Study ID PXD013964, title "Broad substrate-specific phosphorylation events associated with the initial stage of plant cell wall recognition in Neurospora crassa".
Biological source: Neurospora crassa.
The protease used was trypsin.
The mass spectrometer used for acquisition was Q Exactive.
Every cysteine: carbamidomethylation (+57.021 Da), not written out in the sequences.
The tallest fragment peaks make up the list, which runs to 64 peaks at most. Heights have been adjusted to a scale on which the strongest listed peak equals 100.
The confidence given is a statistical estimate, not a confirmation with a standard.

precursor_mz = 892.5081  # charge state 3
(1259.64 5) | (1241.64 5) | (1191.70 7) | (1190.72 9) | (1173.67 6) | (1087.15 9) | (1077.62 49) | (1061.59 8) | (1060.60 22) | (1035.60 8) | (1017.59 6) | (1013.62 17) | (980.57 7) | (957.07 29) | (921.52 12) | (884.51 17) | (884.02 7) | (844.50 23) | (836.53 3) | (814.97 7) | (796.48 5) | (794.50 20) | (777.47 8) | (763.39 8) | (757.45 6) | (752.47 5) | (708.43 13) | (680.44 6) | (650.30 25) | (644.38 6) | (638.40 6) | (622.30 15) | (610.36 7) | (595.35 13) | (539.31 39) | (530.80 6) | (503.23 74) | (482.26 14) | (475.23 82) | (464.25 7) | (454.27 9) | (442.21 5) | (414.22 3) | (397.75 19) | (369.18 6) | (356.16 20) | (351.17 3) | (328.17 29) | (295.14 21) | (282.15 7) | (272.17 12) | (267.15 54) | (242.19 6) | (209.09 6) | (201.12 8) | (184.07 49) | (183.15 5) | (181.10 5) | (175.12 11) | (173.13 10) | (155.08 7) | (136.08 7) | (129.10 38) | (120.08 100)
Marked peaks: y1 at 175.12, y2 at 272.17, y7 at 794.50, y7^2 at 397.75, y9 at 980.57, y10 at 1077.62, y10^2 at 539.31, y11 at 1190.72, y14^2 at 752.47, y16^2 at 844.50, y18^2 at 957.07, y19^2 at 1013.62, y20^2 at 1087.15, b2 at 209.09, b3 at 356.16, b4 at 503.23, b5 at 650.30, b6 at 763.39, b11 at 1259.64, y7-17 at 777.47, y10-17 at 1060.60, y10-17^2 at 530.80, y11-17 at 1173.67, y17-18^2 at 884.02, y17-17^2 at 884.51, b11-18 at 1241.64, a2 at 181.10, a3 at 328.17, a4 at 475.23, a5 at 622.30, internal PG at 155.08, internal SI-28 at 173.13, internal SI at 201.12, internal LK at 242.19, internal FF-28 at 267.15, internal PPS at 282.15, internal FF at 295.14, internal PPSS at 369.18, internal FFF at 442.21, internal PPSSI at 482.26, internal PPSSII at 595.35, F immonium at 120.08
Ranking:
1) (-17.03)-QPFFFLKPPSSIILPGEGPVIRPR	0.99
Mass error: +1.0 ppm | From protein: 2-keto-4-pentenoate hydratase (NCU03283, V5IR23) | Protein positions: 42-65